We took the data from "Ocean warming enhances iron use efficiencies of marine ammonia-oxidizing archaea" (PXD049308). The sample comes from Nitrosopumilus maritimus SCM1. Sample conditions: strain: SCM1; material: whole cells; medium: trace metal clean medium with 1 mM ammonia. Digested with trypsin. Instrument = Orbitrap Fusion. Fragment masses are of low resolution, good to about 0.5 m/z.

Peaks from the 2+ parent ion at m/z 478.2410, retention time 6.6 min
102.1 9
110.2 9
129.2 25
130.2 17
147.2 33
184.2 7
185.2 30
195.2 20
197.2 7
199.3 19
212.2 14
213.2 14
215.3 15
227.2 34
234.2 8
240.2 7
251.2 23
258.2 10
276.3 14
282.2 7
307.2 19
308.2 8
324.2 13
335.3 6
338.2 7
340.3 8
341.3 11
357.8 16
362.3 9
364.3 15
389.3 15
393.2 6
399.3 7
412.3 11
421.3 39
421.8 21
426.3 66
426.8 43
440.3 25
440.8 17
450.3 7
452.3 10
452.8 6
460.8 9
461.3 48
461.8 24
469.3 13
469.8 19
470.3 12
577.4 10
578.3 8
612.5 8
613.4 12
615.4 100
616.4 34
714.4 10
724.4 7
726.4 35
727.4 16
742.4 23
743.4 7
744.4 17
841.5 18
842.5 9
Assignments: 129.2 is y1-H2O+ | 147.2 is y1+ | 184.2 is a2+ | 195.2 is b2-NH3+ | 212.2 is b2+ | 258.2 is y2-H2O+ | 276.3 is y2+ | 324.2 is b3-NH3+ | 341.3 is b3+ | 389.3 is y3+ | 421.3 is y7++ | 469.3 is p-H2O++ | 615.4 is y5+ | 616.4 is y5+ iso1 | 744.4 is y6+ | 841.5 is y7+ | 842.5 is y7+ iso1
Ranking:
1. NPEPEIEK 99%
Modified residues: none | Molecular formula: C41H66N10O16 | Precursor mass error: +1.7 ppm | Intensity explained: 34% | Cleavages seen: 6 of 7 | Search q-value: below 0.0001 | Neutral mass: 954.467 Da | Order not fixed by the main ion series: P4-E5